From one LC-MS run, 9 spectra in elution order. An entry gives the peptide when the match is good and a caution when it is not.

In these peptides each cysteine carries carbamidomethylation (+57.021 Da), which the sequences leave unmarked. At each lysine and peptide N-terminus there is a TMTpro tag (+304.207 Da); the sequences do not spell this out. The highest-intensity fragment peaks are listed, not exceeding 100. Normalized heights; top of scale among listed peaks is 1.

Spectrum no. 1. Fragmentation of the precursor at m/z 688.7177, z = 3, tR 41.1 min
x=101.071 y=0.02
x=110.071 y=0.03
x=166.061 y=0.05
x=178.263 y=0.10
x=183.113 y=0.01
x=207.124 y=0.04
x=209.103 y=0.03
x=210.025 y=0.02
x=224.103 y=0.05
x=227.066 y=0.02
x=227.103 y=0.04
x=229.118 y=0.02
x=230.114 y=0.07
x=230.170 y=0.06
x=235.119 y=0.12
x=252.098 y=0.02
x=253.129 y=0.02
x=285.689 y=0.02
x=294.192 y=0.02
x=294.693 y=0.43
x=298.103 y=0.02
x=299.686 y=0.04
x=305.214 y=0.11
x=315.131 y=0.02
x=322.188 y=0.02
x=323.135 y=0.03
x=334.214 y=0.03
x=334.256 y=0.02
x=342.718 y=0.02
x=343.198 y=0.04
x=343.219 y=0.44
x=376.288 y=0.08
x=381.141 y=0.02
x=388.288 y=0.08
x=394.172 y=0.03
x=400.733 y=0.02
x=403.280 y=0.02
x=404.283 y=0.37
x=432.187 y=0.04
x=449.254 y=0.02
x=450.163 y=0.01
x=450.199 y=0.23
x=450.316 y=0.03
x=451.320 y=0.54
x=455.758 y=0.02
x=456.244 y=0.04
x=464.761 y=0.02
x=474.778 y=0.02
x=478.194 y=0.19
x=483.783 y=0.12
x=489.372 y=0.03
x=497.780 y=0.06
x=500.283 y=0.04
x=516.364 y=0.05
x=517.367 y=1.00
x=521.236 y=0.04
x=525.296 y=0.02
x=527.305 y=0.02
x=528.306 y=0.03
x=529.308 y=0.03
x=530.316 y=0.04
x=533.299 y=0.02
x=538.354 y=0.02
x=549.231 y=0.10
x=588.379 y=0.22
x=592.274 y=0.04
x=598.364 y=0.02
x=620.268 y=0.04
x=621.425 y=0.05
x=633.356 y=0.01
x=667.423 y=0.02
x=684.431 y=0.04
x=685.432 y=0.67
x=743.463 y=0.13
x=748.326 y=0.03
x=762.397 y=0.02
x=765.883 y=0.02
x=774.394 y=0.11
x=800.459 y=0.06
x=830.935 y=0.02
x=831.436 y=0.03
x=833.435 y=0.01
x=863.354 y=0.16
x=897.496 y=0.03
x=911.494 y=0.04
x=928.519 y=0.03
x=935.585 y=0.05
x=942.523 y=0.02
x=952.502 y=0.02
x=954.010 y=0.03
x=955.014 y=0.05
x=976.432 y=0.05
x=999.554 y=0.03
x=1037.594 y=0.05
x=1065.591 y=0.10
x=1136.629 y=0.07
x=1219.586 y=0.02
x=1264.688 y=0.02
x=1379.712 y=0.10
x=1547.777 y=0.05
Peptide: VIPEN(-17.03)GPAAQDPHK
Confidence: 0.75
Ion assignments:
mz,ion
101.071,Imm-Q
110.071,Imm-H
207.124,internal PH-CO
227.066,internal EN(-17.03)
227.103,internal PE
235.119,internal PH
252.098,internal N(-17.03)GP
294.693,y2²⁺
305.214,intact tag
315.131,internal AQD
323.135,internal N(-17.03)GPA
343.219,y3²⁺
376.288,a1
381.141,internal PEN(-17.03)G
400.733,y4²⁺
404.283,b1
451.320,y1
455.758,y5-H2O²⁺
456.244,y5-NH3²⁺
464.761,y5²⁺
478.194,internal PEN(-17.03)GP
489.372,a2
500.283,y6²⁺
517.367,b2
549.231,internal PEN(-17.03)GPA
588.379,y2
667.423,y3-H2O
685.432,y3
743.463,b4
765.883,y12-NH3²⁺
774.394,y12²⁺
800.459,y4
830.935,y13²⁺
831.436,y13²⁺ isotope
897.496,b6
911.494,y5-NH3
928.519,y5
999.554,y6
1037.594,a8
1065.591,b8
1136.629,b9
1264.688,b10
1379.712,b11
1547.777,y12

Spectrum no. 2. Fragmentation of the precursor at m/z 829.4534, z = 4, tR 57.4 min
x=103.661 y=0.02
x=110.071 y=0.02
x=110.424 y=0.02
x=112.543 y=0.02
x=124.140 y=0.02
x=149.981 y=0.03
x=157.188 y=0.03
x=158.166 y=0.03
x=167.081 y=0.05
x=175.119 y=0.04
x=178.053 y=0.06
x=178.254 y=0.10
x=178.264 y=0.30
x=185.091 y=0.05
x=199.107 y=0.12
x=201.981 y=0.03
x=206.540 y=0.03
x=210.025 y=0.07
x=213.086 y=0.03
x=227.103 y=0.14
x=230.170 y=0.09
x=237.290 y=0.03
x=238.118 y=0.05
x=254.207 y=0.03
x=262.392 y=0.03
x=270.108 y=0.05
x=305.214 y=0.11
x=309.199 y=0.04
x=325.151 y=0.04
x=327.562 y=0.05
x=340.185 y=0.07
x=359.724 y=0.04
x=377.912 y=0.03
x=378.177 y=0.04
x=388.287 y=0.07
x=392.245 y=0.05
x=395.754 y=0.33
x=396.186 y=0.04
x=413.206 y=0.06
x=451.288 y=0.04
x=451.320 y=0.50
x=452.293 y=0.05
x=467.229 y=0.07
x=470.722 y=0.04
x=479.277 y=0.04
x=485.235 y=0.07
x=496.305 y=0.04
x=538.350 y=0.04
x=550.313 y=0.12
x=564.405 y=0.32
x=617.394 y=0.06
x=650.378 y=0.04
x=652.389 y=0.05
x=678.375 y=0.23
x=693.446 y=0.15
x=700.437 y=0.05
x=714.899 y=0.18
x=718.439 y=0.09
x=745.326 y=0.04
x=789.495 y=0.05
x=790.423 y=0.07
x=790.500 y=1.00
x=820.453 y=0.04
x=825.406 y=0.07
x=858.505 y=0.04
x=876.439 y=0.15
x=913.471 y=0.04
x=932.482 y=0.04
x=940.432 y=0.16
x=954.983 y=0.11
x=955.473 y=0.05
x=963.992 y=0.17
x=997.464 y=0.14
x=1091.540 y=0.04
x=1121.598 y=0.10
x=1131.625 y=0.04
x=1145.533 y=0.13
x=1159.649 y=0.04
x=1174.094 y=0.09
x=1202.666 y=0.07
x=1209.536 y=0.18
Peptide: SSAQM(+15.99)DGPDPSKTPSASAALPELK selected as M+1
Confidence: 0.99
Source protein: Nicotinamide/nicotinic acid mononucleotide adenylyltransferase 3 (Nmnat3, Q99JR6)
Ion assignments:
mz,ion
167.081,internal PS-H2O
185.091,internal PS
199.107,internal TP
213.086,internal PD
227.103,internal PE
270.108,internal DGP
305.214,intact tag
340.185,internal LPE
392.245,b1
395.754,y4²⁺
451.288,a2
451.320,y1
452.293,y5²⁺
479.277,b2
485.235,internal PSASAA
550.313,b3
564.405,y2
617.394,internal PSK
650.378,a4
678.375,b4
693.446,y3
718.439,internal PSKT
790.500,y4
825.406,b5
876.439,b6-CH4SO
913.471,b12²⁺
940.432,b6
954.983,b13-H2O²⁺
955.473,b13-NH3²⁺
963.992,b13²⁺
997.464,b7
1091.540,b16²⁺
1145.533,b9-CH4SO
1209.536,b9

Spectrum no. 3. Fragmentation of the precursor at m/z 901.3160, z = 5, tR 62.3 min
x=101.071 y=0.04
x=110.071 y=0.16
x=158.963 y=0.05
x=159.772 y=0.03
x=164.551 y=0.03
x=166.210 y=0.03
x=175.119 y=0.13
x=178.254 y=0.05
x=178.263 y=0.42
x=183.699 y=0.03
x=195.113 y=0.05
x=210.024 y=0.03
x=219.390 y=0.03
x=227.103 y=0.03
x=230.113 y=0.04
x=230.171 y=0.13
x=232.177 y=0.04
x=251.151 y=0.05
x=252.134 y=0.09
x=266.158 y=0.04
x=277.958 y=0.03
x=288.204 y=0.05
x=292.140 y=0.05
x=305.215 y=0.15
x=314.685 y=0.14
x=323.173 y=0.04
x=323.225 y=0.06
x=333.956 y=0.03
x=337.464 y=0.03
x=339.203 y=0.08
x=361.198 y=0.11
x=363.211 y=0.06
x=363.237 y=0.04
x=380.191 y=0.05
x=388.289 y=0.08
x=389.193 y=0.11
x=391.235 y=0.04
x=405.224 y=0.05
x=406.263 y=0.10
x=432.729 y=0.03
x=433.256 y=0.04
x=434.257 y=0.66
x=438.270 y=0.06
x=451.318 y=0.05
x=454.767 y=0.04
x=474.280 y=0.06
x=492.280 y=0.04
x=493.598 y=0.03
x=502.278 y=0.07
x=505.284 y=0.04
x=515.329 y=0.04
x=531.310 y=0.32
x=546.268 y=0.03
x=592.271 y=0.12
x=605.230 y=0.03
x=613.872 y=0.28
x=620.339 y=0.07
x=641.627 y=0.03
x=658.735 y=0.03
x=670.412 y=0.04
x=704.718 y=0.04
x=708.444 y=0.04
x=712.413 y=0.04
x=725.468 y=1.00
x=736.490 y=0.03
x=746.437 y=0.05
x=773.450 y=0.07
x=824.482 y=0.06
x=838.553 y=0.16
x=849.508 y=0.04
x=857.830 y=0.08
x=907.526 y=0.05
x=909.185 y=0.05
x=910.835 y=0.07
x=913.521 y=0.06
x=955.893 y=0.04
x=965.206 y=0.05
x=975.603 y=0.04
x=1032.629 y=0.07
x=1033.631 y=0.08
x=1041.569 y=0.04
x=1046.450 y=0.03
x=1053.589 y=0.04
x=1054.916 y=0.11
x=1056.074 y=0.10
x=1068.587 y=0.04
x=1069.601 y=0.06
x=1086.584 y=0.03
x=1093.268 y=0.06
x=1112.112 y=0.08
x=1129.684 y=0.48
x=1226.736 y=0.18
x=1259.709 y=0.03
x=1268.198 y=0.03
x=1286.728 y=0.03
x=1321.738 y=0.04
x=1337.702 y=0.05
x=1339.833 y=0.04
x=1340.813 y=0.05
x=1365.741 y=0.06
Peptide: EPPPVTQPENKPESKPGPAGPDLPPGHIPIQVIR selected as M+1
Confidence: 0.95
Source protein: BAG family molecular chaperone regulator 3 (Bag3, Q9JLV1)
Ion assignments:
mz,ion
101.071,Imm-Q
110.071,Imm-H
175.119,y1
195.113,internal PP
227.103,internal PE
230.113,internal TQ
251.151,internal HI
252.134,internal PGP
288.204,y2
292.140,internal PGH
305.215,intact tag
323.173,internal PGPA
339.203,internal PIQ
363.237,y6²⁺
380.191,internal PGPAG
389.193,internal PPGH
391.235,internal PPPV
405.224,internal PGHI
406.263,a1
434.257,b1
438.270,internal PIQV
492.280,internal PPPVT
502.278,internal PPGHI
515.329,y4
531.310,b2
613.872,y11²⁺
620.339,internal PPPVTQ
670.412,y12²⁺
708.444,y6-NH3
725.468,y6
746.437,internal KPES
773.450,internal PENK
824.482,b5
838.553,y7
857.830,b15³⁺
907.526,b6-H2O
909.185,b17³⁺
913.521,b11²⁺
965.206,b19³⁺
975.603,y8
1032.629,y9
1033.631,y9 isotope
1053.589,b7
1054.916,b22³⁺
1129.684,y10
1226.736,y11
1259.709,b28³⁺
1339.833,y12

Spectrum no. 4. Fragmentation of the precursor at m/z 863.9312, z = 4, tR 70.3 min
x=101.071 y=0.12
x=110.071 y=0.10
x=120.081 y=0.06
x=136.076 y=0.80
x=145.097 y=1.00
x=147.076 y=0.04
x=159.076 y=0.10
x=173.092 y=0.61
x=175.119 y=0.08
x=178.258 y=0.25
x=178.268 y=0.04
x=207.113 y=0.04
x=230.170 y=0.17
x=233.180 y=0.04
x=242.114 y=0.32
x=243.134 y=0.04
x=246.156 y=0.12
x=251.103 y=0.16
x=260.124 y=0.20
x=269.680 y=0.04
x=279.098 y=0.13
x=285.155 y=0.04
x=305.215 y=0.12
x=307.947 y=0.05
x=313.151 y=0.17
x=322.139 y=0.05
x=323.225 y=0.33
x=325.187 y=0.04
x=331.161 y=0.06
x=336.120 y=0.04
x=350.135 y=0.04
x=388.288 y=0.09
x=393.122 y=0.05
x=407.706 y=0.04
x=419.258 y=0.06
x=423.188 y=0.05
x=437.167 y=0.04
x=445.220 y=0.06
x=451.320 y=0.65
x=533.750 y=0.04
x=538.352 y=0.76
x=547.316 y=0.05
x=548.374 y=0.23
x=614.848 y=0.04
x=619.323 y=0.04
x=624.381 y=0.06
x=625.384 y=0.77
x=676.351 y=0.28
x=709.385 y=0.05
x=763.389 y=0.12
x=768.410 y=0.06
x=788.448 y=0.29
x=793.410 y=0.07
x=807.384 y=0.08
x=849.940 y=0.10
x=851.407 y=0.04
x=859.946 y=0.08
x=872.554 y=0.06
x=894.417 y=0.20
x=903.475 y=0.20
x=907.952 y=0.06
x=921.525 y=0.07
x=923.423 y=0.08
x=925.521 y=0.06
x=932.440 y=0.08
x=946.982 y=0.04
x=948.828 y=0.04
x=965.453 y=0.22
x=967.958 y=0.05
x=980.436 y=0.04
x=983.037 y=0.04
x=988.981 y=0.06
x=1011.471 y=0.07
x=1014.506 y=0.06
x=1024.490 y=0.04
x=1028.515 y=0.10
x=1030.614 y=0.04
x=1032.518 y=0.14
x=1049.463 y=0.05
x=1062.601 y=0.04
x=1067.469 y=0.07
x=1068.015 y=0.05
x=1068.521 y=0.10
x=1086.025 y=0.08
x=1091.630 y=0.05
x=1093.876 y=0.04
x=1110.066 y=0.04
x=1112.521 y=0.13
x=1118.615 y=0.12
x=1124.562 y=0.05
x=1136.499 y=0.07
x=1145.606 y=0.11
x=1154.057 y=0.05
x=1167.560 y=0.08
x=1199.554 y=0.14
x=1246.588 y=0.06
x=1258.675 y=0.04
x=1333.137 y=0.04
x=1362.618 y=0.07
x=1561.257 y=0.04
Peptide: TASAYDYGYSHGLTDSSLLLEDYSSK selected as M+1
Confidence: 0.90
Source protein: Myomesin-1 (Myom1, Q62234)
Ion assignments:
mz,ion
110.071,Imm-H
136.076,Imm-Y
269.680,y2²⁺
305.215,intact tag
322.139,internal SAY
336.120,internal DYG
350.135,internal AYD
437.167,internal SAYD
451.320,y1
538.352,y2
625.384,y3
788.448,y4
903.475,y5
1014.506,y6-H2O
1032.518,y6
1145.606,y7
1154.057,b19²⁺
1258.675,y8

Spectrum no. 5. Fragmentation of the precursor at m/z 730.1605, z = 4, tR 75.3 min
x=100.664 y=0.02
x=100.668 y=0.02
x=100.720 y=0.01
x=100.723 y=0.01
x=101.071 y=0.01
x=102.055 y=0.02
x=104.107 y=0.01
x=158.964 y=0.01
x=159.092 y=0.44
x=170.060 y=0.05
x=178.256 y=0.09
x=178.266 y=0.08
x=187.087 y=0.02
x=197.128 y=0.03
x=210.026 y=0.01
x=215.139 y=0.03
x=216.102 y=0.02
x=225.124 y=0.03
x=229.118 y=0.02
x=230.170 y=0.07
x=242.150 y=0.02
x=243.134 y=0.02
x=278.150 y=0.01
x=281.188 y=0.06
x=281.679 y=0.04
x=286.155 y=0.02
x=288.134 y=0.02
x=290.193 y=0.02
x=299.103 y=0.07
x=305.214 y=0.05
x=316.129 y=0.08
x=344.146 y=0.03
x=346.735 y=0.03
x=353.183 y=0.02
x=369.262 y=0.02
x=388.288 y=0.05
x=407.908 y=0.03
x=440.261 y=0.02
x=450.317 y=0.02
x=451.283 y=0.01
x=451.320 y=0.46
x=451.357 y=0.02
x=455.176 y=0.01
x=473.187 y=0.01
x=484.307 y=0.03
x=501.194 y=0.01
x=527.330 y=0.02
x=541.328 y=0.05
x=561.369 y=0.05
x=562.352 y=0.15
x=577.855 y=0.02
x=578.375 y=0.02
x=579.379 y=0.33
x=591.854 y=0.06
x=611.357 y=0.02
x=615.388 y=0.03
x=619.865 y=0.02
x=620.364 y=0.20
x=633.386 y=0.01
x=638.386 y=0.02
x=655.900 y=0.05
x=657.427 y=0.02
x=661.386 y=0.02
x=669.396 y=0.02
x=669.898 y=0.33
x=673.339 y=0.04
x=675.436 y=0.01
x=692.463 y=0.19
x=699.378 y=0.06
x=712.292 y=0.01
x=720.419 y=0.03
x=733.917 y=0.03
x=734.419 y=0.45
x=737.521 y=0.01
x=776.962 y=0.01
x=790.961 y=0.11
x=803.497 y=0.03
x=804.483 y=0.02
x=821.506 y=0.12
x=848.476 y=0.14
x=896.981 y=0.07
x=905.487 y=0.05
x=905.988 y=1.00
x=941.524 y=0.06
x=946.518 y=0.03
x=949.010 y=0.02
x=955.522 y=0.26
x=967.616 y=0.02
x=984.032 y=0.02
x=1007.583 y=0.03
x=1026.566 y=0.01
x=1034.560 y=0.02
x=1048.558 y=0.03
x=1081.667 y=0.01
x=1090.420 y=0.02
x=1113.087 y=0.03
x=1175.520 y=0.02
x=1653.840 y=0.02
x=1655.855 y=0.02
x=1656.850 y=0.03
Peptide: KTENTGVELDDVWELQK selected as M+1
Confidence: 0.99
Source protein: Spectrin alpha chain, erythrocytic 1 (Spta1, P08032)
Ion assignments:
mz,ion
101.071,Imm-Q
102.055,Imm-E
159.092,Imm-W
215.139,internal EL-CO
225.124,internal EL-H2O
229.118,internal VE
242.150,internal LQ
243.134,internal EL
281.679,y2-NH3²⁺
286.155,internal VW
288.134,internal WE-CO
290.193,y2²⁺
305.214,intact tag
316.129,internal WE
344.146,internal LDD
346.735,y3²⁺
369.262,b1²⁺
451.320,y1
473.187,internal ELDD
484.307,b3²⁺
541.328,b4²⁺
561.369,y2-H2O
562.352,y2-NH3
579.379,y2
591.854,b5²⁺
611.357,b6-H2O²⁺
620.364,b6²⁺
661.386,b7-NH3²⁺
669.898,b7²⁺
675.436,y3-NH3
692.463,y3
734.419,b8²⁺
737.521,b1
790.961,b9²⁺
803.497,y4-H2O
804.483,y4-NH3
821.506,y4
848.476,b10²⁺
896.981,b11-H2O²⁺
905.988,b11²⁺
946.518,b12-H2O²⁺
955.522,b12²⁺
967.616,b3
1007.583,y5
1048.558,b13²⁺
1113.087,b14²⁺

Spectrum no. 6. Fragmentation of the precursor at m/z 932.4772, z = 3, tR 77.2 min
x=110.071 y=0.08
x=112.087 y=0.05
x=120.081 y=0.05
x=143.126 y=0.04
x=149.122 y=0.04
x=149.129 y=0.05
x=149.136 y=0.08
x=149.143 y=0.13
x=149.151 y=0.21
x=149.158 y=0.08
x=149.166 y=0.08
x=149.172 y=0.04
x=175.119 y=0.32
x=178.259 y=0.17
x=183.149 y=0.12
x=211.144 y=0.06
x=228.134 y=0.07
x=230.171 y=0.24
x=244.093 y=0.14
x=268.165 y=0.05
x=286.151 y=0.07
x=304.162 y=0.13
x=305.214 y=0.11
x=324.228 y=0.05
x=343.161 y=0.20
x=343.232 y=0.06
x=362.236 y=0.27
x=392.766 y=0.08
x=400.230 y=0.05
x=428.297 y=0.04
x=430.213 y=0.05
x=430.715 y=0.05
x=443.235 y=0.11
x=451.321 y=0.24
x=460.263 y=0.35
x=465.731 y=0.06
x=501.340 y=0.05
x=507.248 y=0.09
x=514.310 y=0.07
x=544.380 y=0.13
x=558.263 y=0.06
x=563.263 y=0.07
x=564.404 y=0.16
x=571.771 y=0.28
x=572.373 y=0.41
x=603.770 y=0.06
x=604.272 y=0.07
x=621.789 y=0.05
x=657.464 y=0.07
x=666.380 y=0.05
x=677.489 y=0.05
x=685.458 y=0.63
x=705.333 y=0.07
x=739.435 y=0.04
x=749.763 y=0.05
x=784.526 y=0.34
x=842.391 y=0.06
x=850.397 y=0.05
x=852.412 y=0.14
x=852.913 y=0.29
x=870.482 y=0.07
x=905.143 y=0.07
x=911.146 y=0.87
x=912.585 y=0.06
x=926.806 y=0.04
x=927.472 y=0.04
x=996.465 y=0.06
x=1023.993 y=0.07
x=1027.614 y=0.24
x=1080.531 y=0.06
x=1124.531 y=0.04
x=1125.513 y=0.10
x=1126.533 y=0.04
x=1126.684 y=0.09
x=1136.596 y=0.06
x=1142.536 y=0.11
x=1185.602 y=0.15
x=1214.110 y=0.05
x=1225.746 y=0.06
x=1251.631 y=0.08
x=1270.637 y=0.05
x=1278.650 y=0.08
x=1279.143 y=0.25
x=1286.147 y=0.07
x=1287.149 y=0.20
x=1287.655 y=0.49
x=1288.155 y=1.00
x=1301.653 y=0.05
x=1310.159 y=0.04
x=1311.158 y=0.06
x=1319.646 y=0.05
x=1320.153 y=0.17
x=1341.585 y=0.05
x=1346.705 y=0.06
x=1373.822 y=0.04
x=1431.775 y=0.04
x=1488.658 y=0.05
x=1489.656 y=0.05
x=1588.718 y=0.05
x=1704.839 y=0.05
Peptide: GPLLVQDVVFTDEM(+15.99)AHFDRER selected as M+1
Confidence: 0.99
Ion assignments:
mz,ion
110.071,Imm-H
112.087,Imm-R-NH3
120.081,Imm-F
175.119,y1
286.151,y2-H2O
304.162,y2
305.214,intact tag
324.228,internal PLL
343.161,internal VQD
362.236,b1
430.213,y6²⁺
430.715,y6²⁺ isotope
443.235,y3-NH3
460.263,y3
465.731,y7²⁺
544.380,a3
558.263,y4-NH3
571.771,y9-CH4SO²⁺
572.373,b3
603.770,y9²⁺
604.272,y9²⁺ isotope
657.464,a4
666.380,internal PLLVQD
685.458,b4
705.333,y5-NH3
784.526,b5
842.391,y6-NH3
912.585,b6
1027.614,b7
1126.684,b8
1142.536,y9-CH4SO
1225.746,b9
1301.653,b20-H2O²⁺

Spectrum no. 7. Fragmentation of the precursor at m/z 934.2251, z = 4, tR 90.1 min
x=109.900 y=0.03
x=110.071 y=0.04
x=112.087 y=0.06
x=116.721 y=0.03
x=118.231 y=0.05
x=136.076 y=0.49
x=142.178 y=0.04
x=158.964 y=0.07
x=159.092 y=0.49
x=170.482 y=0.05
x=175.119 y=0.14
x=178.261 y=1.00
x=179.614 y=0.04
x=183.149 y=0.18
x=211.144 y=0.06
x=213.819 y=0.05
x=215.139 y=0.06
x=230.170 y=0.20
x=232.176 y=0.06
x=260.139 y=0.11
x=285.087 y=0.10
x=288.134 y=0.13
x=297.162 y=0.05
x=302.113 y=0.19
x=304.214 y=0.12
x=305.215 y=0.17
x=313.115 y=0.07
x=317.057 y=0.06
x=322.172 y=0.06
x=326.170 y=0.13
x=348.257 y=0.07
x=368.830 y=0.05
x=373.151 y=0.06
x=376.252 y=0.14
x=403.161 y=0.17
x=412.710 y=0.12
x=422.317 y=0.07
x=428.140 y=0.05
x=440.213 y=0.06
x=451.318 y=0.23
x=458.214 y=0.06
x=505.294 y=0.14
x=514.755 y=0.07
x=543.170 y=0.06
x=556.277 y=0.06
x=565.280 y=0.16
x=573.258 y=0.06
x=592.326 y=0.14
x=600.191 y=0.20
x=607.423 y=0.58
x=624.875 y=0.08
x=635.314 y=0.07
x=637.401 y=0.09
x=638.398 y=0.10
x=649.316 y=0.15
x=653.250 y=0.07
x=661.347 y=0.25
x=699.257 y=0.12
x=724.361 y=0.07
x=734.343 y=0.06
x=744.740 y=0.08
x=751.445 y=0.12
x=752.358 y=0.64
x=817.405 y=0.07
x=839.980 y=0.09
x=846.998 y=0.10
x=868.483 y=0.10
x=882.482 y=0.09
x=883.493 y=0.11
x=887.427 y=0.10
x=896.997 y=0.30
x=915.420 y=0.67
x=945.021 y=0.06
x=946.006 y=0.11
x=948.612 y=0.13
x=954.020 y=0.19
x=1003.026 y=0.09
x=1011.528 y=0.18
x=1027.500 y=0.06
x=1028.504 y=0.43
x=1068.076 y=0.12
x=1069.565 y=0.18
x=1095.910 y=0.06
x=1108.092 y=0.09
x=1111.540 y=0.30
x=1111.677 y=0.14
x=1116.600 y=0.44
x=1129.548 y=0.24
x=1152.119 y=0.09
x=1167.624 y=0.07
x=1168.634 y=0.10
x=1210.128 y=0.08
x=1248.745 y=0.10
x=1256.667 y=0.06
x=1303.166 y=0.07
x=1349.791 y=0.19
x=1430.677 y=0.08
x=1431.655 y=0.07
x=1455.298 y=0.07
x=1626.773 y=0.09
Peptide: AESCYLTWDAPLDNGGSEITHYIIDKR selected as M+1
Confidence: 0.99
Source protein: Titin (Ttn, A2ASS6)
Ion assignments:
mz,ion
110.071,Imm-H
112.087,Imm-R-NH3
136.076,Imm-Y
159.092,Imm-W
175.119,y1
183.149,internal PL-CO
211.144,internal PL
215.139,internal LT
260.139,internal TW-CO
288.134,internal TW
302.113,internal WD
304.214,y2²⁺
305.215,intact tag
326.170,internal PLD
348.257,a1
373.151,internal WDA
376.252,b1
403.161,internal TWD
440.213,internal PLDN
505.294,b2
592.326,b3
607.423,y2
624.875,y7²⁺
724.361,a4
734.343,b4-H2O
744.740,y17³⁺
752.358,b4
839.980,y11²⁺
868.483,y12²⁺
887.427,a5
896.997,y13²⁺
915.420,b5
945.021,y14-H2O²⁺
948.612,y5
954.020,y14²⁺
1003.026,y15-NH3²⁺
1011.528,y15²⁺
1028.504,b6
1068.076,y16²⁺
1108.092,y17-NH3²⁺
1111.540,b7-H2O
1111.677,y6
1116.600,y17²⁺
1129.548,b7
1152.119,y18²⁺
1248.745,y7
1349.791,y8

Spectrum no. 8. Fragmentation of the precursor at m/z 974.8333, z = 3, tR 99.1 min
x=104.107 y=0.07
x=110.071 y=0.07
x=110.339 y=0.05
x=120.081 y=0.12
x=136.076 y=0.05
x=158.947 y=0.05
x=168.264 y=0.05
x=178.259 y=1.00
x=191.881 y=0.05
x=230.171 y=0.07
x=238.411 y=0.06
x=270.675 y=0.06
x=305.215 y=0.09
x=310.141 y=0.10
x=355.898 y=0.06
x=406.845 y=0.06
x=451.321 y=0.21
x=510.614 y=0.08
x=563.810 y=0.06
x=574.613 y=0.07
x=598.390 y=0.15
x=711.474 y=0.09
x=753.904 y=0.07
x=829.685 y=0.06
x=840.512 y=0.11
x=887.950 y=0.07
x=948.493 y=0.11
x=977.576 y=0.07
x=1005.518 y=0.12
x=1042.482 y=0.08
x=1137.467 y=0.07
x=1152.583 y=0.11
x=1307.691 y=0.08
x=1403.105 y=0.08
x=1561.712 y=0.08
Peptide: VDLNSN(+0.98)GFICDYELHELFK
Confidence: 0.80
Competing matches: VDLN(+0.98)SNGFICDYELHELFK (0.10)
These differ only in where the modification sits.
Source protein: Plastin-3 (Pls3, Q99K51)
Ion assignments for the first candidate:
mz,ion
110.071,Imm-H
120.081,Imm-F
136.076,Imm-Y
305.215,intact tag
451.321,y1
598.390,y2
711.474,y3
840.512,y4
948.493,b6
977.576,y5
1005.518,b7
1152.583,b8

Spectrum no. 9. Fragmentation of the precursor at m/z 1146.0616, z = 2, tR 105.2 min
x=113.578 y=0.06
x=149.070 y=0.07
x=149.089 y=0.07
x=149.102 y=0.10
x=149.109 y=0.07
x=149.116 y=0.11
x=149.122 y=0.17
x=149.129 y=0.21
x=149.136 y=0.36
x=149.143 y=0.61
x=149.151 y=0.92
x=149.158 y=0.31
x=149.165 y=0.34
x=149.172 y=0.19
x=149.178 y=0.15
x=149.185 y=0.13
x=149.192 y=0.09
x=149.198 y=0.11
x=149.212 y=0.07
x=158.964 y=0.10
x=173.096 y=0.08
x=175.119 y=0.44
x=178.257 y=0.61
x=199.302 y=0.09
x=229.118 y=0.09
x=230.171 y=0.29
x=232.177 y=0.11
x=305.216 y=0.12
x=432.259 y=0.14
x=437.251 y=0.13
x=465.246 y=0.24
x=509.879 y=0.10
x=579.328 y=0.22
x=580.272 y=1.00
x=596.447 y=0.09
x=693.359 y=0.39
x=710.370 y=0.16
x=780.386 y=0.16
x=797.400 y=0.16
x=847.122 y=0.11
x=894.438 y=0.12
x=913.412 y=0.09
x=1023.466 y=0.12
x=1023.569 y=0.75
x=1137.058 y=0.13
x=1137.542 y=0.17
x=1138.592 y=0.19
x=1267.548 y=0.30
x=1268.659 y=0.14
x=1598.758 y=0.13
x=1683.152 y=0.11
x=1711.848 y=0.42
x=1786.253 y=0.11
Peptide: CDLSNEEDILSMFSAVR selected as M+1
Confidence: 0.99
Source protein: Dehydrogenase/reductase SDR family member 11 (Dhrs11, Q3U0B3)
Ion assignments:
mz,ion
175.119,y1
305.216,intact tag
432.259,y4
437.251,a1
465.246,b1
579.328,y5
580.272,b2
693.359,b3
710.370,y6
780.386,b4
797.400,y7
894.438,b5
1023.466,b6
1023.569,y9
1137.058,parent-NH3²⁺
1138.592,y10
1267.548,b8

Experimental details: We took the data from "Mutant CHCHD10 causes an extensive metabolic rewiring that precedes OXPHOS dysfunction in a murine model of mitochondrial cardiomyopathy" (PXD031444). The sample under study is from Mus musculus. The sample: material: heart. Enzyme used for proteolysis: trypsin. Mass spectrometer Orbitrap Fusion Lumos, fragmentation HCD.